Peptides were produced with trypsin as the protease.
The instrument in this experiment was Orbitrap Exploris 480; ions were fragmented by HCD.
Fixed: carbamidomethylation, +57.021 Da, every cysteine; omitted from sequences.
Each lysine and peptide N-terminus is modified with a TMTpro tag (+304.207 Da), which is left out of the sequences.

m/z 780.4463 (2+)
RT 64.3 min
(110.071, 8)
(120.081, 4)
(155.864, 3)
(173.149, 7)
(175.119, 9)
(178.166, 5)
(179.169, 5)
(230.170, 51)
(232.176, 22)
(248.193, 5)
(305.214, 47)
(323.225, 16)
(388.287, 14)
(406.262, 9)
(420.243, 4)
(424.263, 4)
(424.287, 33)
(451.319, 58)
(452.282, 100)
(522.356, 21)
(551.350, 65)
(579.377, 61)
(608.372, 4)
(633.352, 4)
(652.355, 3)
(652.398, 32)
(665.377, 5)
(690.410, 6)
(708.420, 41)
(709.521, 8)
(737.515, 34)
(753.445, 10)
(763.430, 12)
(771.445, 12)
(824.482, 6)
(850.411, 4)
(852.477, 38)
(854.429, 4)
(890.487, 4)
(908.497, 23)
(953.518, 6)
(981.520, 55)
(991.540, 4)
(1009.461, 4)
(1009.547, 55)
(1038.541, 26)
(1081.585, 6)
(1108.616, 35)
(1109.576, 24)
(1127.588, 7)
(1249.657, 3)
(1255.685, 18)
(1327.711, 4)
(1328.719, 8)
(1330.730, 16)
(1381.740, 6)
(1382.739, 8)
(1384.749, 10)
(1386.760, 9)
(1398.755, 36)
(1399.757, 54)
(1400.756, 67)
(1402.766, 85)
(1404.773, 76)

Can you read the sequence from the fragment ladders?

A precursor at m/z 780.4463 with charge 2+ means a neutral mass of 1558.878 Da.

The y ions, taken from the C-terminus, build up from water plus a proton (19.018):
y1 451.319: +432.301 = K(+304.21)
y2 522.356: +71.037 = A
y3 579.377: +57.021 = G
y4 708.420: +129.043 = E
y6 908.497: +200.077 = a gap, perhaps A + E
y7 1009.547: +101.050 = T
y8 1108.616: +99.069 = V
Between the last y ion and the whole peptide (MH+): 451.27 = F with the terminal +304.21

b series, N-terminal end first, starting from the mass of a proton (1.007):
b1 452.282: +451.275 = F with the terminal +304.21
b2 551.350: +99.068 = V
b3 652.398: +101.048 = T
b5 852.477: +200.079 = a gap, perhaps A + E
b6 981.520: +129.043 = E
b7 1038.541: +57.021 = G
b8 1109.576: +71.035 = A
From the final b ion to the full peptide (MH+, water subtracted): 432.30 = K(+304.21)

Reading, N- to C-terminus: FVT<gap 200.079>EGAK (unresolved stretches are given as masses).

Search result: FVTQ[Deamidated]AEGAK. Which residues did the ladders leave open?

200.079 = Q[Deamidated]A (calculated 200.080)
The peptide's calculated mass is 1558.885 Da.

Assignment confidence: 99%
Peak identities:
mz,ion
451.319,y1
522.356,y2
579.377,y3
708.420,y4
908.497,y6
1009.547,y7
1108.616,y8
452.282,b1
551.350,b2
652.398,b3
852.477,b5
981.520,b6
1038.541,b7
1109.576,b8
690.410,y4-H2O
890.487,y6-H2O
991.540,y7-H2O
763.430,b4-H2O
424.287,a1
824.482,a5
1081.585,a8
771.445,precursor-H2O^2
120.081,F immonium
305.214,tag ion